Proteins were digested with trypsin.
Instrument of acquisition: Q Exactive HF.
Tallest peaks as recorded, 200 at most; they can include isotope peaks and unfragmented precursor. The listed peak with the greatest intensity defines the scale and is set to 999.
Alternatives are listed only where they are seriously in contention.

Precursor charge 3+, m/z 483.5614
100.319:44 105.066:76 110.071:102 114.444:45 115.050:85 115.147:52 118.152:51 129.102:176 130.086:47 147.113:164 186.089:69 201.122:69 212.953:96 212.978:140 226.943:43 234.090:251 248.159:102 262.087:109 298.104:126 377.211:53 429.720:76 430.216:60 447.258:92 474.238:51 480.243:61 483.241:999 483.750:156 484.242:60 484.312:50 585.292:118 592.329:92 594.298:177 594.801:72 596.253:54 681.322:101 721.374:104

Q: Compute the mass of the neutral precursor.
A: 1447.662 Da, from (m/z − 1.00728) × 3.

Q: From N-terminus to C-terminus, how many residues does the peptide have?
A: Its length is 13 residues.

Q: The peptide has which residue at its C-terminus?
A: It is lysine (K).

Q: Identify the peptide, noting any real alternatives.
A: {"SC[Propionamide]EVTHEGSTVTK": "99%"}

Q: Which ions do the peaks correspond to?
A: H immonium 110.071 | y(1)-H2O 129.102 | y(1)-NH3 130.086 | y(1) 147.113 | internal VT 201.122 | a(2) 234.090 | y(2) 248.159 | b(2) 262.087 | y(8)++ 429.720 | y(9)++ 480.243 | y(11)-H2O++ 585.292 | y(6) 592.329 | y(11)++ 594.298 | y(11)++ iso1 594.801 | y(12)++ 681.322 | y(7) 721.374

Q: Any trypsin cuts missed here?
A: There are none.